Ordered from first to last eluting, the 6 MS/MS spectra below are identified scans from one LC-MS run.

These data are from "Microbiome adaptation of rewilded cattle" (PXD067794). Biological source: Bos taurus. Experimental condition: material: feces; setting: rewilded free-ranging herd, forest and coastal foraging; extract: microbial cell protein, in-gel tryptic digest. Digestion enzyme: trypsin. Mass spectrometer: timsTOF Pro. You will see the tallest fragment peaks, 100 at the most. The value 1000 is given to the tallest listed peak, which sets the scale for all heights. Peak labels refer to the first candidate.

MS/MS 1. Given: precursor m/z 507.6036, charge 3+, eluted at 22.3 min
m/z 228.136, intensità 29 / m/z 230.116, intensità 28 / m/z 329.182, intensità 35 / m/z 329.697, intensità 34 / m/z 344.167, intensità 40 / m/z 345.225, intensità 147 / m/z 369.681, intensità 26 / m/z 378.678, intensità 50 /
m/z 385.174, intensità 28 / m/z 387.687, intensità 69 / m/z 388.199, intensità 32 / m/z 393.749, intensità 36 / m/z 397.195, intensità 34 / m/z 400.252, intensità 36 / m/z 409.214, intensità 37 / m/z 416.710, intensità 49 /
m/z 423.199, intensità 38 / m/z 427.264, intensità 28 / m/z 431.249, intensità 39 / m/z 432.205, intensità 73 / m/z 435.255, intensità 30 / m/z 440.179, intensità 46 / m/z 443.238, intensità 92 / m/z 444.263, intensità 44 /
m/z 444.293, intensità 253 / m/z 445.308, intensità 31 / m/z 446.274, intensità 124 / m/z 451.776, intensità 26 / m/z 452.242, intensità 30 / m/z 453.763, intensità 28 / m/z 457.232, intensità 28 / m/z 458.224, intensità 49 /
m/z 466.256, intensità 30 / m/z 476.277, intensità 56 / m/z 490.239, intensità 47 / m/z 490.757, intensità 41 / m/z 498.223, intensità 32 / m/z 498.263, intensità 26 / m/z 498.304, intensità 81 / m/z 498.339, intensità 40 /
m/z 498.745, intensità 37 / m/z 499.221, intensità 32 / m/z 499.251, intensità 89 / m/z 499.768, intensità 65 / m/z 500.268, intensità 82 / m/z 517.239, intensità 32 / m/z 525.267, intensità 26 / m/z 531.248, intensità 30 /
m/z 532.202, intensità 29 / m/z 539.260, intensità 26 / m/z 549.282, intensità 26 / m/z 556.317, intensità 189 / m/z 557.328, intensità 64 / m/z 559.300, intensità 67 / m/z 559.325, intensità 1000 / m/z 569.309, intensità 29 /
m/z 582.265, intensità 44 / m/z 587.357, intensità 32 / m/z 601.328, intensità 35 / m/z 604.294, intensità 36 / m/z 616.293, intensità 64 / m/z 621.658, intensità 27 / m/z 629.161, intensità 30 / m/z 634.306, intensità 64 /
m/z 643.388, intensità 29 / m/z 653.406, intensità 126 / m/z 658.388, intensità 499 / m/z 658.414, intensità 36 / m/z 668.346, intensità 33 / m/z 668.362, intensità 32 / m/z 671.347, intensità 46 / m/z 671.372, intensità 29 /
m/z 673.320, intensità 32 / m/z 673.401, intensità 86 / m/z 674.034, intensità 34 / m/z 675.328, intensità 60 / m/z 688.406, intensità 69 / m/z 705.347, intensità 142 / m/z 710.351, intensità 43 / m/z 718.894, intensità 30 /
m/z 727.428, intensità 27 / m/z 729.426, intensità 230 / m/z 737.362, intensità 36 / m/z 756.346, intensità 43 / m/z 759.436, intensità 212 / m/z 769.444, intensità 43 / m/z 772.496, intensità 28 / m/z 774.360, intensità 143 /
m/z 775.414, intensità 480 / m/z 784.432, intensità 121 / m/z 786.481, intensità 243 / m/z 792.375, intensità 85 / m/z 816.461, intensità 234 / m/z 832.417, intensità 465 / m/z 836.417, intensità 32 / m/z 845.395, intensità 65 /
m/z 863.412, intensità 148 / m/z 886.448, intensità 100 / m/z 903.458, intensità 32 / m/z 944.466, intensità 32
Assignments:
- y3, 345.225
- y4, 444.293
- y5, 559.325
- y6, 658.388
- y6++, 329.697
- y7, 729.426
- y8, 816.461
- b4, 432.205
- b6, 634.306
- b7, 705.347
- b8, 792.375
- b9, 863.412
- b11++, 539.260
- y4-NH3, 427.264
- b6-H2O, 616.293
- b7-H2O++, 344.167
- b8-H2O, 774.360
- b8-H2O++, 387.687
- b9-H2O, 845.395
- b9-H2O++, 423.199
- b10-H2O, 944.466
- int. ASA, 230.116
- int. ASAV, 329.182
Interpretation: TSKDTTASAVDVGLR [99%]
Modified residues: none
Explained intensity: 42%

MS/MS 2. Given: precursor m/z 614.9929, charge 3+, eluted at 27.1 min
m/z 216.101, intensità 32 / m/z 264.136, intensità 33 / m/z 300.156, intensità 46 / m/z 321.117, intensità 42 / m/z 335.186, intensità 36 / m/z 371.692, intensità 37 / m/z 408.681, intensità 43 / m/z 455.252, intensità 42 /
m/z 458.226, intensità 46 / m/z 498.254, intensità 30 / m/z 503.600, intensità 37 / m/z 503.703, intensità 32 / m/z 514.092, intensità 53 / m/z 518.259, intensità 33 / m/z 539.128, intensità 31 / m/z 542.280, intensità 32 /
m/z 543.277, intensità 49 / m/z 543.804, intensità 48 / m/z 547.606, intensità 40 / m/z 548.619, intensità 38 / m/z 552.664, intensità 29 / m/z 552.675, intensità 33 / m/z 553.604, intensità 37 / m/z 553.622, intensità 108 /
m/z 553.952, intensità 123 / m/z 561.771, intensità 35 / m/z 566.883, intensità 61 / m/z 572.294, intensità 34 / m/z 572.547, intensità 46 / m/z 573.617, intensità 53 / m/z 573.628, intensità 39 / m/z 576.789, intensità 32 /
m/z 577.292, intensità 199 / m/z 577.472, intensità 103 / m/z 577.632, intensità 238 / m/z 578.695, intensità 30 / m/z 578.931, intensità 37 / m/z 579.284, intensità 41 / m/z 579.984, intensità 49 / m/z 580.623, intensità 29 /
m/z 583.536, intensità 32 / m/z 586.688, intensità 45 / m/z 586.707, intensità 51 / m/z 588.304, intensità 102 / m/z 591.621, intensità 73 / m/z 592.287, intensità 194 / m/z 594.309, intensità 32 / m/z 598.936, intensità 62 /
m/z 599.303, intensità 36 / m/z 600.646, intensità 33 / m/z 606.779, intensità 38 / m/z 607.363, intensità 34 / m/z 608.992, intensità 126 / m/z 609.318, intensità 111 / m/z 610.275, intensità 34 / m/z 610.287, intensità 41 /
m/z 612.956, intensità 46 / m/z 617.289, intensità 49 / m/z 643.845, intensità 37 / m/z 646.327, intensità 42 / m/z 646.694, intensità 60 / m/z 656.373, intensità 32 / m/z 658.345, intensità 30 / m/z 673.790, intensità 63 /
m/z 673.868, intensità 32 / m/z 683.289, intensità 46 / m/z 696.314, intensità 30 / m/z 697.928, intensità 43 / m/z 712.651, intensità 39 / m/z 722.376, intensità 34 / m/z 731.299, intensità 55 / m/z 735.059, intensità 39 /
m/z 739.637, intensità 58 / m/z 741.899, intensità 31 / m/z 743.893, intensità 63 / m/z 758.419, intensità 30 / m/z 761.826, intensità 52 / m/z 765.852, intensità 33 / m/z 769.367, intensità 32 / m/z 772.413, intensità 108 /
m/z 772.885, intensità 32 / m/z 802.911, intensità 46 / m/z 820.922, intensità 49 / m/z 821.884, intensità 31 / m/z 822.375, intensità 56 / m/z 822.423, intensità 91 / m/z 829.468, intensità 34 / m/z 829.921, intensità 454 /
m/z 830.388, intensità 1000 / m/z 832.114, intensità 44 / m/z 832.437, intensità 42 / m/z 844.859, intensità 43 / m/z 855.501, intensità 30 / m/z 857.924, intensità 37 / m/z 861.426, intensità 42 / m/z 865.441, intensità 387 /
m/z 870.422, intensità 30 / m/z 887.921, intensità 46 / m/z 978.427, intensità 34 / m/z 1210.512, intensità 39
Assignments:
- y4, 498.254
- y6, 758.419
- y10++, 643.845
- y12++, 743.893
- y13++, 772.413
- y14++, 829.921
- y14+++, 553.622
- y15++, 865.441
- b3, 300.156
- b5, 458.226
- b10++, 543.277
- y14-H2O++, 820.922
- precursor-H2O+++, 608.992
- precursor-NH3+++, 609.318
- y14+++ isotope, 553.952
Interpretation: IADGTVKREDIFYTSK [99%]
Modified residues: none
Explained intensity: 26%

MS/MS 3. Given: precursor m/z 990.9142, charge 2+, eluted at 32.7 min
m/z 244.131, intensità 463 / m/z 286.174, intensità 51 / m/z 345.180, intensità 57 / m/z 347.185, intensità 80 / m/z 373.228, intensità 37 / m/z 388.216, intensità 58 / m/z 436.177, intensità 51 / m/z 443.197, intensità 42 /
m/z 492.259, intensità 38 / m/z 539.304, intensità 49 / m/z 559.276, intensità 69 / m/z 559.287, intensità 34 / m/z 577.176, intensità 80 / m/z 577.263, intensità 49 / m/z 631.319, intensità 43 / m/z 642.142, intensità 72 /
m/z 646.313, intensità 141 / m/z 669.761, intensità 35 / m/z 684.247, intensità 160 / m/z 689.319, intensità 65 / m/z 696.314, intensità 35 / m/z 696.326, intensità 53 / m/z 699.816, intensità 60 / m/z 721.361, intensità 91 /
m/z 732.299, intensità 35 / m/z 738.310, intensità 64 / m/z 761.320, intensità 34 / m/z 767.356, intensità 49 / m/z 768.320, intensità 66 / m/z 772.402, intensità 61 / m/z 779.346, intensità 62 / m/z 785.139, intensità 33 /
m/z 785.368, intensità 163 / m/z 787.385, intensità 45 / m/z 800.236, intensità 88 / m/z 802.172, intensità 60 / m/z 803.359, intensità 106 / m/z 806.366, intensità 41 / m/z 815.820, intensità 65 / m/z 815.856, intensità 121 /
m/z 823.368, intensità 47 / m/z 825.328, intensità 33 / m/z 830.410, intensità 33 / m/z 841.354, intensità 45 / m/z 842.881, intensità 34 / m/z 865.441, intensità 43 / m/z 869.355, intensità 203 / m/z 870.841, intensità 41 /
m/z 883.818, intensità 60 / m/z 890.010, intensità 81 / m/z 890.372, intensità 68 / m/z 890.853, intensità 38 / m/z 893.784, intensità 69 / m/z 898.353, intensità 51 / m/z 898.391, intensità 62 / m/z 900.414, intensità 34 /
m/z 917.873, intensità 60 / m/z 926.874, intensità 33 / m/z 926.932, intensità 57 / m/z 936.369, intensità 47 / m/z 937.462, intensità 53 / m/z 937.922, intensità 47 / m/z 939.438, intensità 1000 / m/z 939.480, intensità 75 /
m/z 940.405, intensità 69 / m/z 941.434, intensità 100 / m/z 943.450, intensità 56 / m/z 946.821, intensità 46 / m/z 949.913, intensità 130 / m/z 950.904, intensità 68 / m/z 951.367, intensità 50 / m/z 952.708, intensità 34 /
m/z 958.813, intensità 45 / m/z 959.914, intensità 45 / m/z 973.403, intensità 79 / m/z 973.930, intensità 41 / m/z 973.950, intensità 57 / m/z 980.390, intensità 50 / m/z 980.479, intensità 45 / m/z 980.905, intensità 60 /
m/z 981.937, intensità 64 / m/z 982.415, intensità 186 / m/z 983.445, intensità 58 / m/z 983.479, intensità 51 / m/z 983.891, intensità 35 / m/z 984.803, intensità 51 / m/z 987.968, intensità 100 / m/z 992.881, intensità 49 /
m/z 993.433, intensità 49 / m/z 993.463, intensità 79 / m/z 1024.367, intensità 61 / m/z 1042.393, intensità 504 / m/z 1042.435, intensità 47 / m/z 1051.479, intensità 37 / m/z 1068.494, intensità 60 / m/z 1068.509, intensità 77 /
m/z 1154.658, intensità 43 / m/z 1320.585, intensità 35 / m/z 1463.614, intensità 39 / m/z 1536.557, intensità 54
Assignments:
- y2, 244.131
- y3, 345.180
- y5, 559.276
- y7, 785.368
- y9, 939.438
- y10, 1068.494
- y13, 1463.614
- b8, 1042.393
- b13++, 761.320
- b15++, 869.355
- b16++, 917.873
- y7-H2O, 767.356
- y10-NH3, 1051.479
- precursor-NH3++, 982.415
Interpretation: (-17.03)-QYKDM(+15.99)M(+15.99)TEPGPEVDTPQ [99%]
Modified residues: cyclisation to pyroglutamate on the N-terminus, oxidation on M5 and oxidation on M6
Explained intensity: 37%

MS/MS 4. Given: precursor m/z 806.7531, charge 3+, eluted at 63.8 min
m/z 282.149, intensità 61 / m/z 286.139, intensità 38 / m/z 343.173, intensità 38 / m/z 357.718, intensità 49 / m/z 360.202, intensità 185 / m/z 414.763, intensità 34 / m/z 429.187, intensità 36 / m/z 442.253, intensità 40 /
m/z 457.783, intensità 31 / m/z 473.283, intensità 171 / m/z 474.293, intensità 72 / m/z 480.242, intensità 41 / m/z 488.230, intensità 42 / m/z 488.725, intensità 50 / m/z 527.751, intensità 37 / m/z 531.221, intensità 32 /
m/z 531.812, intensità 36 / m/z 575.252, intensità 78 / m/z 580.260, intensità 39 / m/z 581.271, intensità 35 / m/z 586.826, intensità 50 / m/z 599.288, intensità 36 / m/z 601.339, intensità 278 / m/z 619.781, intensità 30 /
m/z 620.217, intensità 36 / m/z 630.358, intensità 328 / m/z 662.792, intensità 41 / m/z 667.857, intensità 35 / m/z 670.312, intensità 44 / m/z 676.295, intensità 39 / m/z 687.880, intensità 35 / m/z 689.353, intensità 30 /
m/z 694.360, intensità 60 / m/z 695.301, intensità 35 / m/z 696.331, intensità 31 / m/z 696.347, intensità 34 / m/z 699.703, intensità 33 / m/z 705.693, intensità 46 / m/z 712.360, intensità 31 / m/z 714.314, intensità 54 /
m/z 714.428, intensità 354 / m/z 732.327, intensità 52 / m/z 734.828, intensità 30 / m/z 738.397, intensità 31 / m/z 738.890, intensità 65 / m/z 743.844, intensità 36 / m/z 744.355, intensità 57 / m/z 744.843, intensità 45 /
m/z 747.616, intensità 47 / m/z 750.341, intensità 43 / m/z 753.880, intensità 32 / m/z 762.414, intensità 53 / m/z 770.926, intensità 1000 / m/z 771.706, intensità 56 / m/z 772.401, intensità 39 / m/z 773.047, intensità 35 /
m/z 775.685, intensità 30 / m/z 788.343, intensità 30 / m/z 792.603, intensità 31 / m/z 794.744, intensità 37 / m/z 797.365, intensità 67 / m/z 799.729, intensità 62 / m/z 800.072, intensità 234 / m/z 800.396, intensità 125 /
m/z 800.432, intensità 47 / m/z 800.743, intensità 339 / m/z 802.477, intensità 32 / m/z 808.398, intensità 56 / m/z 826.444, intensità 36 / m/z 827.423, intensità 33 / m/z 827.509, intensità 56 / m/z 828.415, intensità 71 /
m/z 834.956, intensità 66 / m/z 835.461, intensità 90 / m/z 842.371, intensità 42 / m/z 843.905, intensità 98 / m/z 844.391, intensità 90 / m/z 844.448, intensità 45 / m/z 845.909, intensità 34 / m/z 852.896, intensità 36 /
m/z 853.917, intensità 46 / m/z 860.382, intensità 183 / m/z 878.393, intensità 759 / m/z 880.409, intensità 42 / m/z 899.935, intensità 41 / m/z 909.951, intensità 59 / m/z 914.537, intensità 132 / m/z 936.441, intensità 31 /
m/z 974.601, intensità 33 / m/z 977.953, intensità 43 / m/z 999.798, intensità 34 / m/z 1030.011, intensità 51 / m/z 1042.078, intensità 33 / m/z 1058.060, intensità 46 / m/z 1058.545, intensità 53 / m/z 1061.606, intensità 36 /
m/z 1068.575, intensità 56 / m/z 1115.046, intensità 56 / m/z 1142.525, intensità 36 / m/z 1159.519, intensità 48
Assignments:
- y3, 360.202
- y4, 473.283
- y5, 601.339
- y6, 714.428
- y6++, 357.718
- y7, 827.509
- y8, 914.537
- y8++, 457.783
- y9, 1061.606
- y11++, 630.358
- y14++, 770.926
- y15++, 834.956
- y19++, 1058.060
- b7, 750.341
- b8, 878.393
- b11, 1159.519
- y3-NH3, 343.173
- y14-NH3++, 762.414
- y15-NH3++, 826.444
- b3-H2O, 286.139
- b7-H2O, 732.327
- b8-H2O, 860.382
- b11-NH3, 1142.525
- precursor-H2O+++, 800.743
- int. PPSPT, 480.242
- int. PM(+15.99)TTQ, 575.252
- y15++ isotope, 835.461
Interpretation: TTTPM(+15.99)TTQPPSPTFSLLQIGQR [99%]
Modified residues: oxidation on M5
Explained intensity: 57%

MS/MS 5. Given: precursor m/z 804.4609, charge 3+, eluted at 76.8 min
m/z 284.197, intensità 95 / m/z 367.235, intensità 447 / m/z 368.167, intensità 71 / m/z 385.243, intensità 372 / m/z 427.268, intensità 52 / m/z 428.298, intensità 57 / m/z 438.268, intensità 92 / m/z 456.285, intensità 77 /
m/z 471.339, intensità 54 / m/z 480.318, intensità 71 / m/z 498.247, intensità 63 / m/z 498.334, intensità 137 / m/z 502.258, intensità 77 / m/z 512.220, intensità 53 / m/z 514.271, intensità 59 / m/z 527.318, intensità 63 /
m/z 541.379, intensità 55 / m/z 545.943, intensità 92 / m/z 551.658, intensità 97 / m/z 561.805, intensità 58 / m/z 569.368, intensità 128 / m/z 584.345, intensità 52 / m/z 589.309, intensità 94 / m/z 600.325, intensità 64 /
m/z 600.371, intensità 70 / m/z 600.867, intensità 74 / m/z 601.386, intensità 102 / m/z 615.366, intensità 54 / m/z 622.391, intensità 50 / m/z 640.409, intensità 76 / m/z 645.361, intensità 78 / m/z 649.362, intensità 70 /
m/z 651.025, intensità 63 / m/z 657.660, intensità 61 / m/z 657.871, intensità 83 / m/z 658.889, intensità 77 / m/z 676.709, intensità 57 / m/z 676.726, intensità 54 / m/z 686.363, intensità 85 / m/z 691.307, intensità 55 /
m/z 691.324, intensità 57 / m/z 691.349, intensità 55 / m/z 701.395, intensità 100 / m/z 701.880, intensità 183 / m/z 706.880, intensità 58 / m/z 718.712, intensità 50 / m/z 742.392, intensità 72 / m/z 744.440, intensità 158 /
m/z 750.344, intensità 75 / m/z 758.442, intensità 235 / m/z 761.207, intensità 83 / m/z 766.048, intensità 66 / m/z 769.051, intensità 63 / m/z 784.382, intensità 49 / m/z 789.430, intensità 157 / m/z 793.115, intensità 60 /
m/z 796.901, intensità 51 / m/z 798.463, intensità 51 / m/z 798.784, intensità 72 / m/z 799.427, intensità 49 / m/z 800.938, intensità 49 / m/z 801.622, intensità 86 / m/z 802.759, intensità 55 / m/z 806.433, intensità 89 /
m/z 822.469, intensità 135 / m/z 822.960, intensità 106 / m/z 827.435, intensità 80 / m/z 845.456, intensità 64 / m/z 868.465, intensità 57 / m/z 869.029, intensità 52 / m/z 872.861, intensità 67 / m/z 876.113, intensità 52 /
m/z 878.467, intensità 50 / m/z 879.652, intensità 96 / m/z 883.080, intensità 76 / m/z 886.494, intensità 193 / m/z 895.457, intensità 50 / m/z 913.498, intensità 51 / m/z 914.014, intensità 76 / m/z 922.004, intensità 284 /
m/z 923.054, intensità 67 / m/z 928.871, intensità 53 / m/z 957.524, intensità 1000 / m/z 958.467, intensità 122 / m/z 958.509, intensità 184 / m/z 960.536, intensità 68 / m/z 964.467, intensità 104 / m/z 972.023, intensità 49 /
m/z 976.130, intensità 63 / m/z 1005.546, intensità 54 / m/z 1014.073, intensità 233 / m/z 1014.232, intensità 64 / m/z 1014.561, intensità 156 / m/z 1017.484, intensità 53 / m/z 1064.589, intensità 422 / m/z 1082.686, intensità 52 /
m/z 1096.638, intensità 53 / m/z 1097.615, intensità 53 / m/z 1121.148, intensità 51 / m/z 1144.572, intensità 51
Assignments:
- y11++, 600.371
- y12++, 657.871
- y13++, 701.395
- y15++, 822.469
- y16++, 886.494
- y17++, 922.004
- y18++, 957.524
- y19++, 1014.073
- y20++, 1064.589
- y21++, 1121.148
- b3, 284.197
- b4, 385.243
- b5, 498.334
- b6, 569.368
- b7, 640.409
- b11, 1097.615
- y9-H2O++, 456.285
- y12-NH3++, 649.362
- y17-NH3++, 913.498
- y19-NH3++, 1005.546
- b4-H2O, 367.235
- b5-H2O, 480.318
- b7-H2O, 622.391
- precursor-H2O+++, 798.463
- precursor-NH3+++, 798.784
- y11++ isotope, 600.867
Interpretation: GLITIAAQELSDNRVITLSLAGR [90%]
Modified residues: none
Explained intensity: 44%

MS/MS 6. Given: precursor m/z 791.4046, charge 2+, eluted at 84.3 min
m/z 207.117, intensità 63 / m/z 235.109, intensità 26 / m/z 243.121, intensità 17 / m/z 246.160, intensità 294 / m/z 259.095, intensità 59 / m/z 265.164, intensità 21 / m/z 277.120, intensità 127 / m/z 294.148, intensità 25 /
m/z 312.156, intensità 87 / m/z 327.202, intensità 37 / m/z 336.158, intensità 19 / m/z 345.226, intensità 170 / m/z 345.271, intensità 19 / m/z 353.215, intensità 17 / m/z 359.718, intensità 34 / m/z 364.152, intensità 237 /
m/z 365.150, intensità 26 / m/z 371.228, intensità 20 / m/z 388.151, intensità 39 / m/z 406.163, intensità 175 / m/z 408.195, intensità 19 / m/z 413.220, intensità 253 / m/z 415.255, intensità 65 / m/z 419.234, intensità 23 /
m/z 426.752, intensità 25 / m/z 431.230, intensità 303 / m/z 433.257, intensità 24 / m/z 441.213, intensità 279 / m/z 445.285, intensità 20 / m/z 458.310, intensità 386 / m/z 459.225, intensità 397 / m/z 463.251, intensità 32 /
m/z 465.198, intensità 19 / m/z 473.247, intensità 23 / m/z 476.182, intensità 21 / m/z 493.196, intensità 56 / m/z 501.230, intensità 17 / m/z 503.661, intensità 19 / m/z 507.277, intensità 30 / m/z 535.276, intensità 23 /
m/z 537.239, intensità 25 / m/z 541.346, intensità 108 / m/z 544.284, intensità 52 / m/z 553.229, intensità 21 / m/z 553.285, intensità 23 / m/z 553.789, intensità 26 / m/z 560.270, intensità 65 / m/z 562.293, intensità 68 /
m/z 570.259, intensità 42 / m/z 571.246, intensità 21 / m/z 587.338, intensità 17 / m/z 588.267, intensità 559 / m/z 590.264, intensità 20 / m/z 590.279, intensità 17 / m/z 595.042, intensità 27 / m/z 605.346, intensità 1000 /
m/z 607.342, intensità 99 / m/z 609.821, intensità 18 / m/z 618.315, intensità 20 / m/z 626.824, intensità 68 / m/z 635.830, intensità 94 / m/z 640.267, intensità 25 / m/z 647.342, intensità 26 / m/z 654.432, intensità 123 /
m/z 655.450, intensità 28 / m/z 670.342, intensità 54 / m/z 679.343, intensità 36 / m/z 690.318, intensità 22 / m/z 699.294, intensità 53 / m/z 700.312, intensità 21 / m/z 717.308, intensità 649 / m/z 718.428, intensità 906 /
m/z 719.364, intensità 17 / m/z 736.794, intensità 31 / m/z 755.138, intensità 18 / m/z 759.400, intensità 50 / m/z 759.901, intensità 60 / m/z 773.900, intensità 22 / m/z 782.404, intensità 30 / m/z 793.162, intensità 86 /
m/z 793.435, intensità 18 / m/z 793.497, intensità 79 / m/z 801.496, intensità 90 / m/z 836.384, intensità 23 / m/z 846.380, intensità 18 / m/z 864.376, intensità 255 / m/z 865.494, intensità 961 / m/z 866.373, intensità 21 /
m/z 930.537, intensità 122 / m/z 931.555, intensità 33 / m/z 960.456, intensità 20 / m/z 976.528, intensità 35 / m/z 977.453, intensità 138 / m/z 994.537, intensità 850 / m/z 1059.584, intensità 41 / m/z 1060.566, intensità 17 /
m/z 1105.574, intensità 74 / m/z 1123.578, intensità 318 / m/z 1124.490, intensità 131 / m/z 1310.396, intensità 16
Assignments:
- y2, 246.160
- y3, 345.226
- y4, 458.310
- y5, 605.346
- y6, 718.428
- y6++, 359.718
- y7, 865.494
- y7++, 433.257
- y8, 994.537
- y9, 1123.578
- y9++, 562.293
- y10++, 635.830
- y11++, 679.343
- b3, 312.156
- b4, 459.225
- b5, 588.267
- b6, 717.308
- b7, 864.376
- b8, 977.453
- b9, 1124.490
- y5-CH4SO, 541.346
- y6-CH4SO, 654.432
- y7-CH4SO, 801.496
- y8-CH4SO, 930.537
- y8-H2O, 976.528
- y9-CH4SO, 1059.584
- y9-H2O, 1105.574
- y9-H2O++, 553.285
- y9-NH3++, 553.789
- y10-H2O++, 626.824
- y11-CH4SO++, 647.342
- y11-H2O++, 670.342
- b3-H2O, 294.148
- b4-H2O, 441.213
- b5-H2O, 570.259
- b5-NH3, 571.246
- b6-H2O, 699.294
- b7-H2O, 846.380
- a4, 431.230
- a5, 560.270
- a7, 836.384
- precursor-CH4SO++, 759.400
- precursor-H2O++, 782.404
- int. SF, 235.109
- int. FE, 277.120
- int. SFE, 364.152
- int. FEE-H2O, 388.151
- int. FEE, 406.163
- int. FIM(+15.99), 408.195
- int. SFEE, 493.196
- int. EFIM(+15.99), 537.239
- int. FEEF, 553.229
- precursor-CH4SO++ isotope, 759.901
Interpretation: (-17.03)-QLSFEEFIM(+15.99)LVAR [99%]
Modified residues: cyclisation to pyroglutamate on the N-terminus and oxidation on M9
Explained intensity: 86%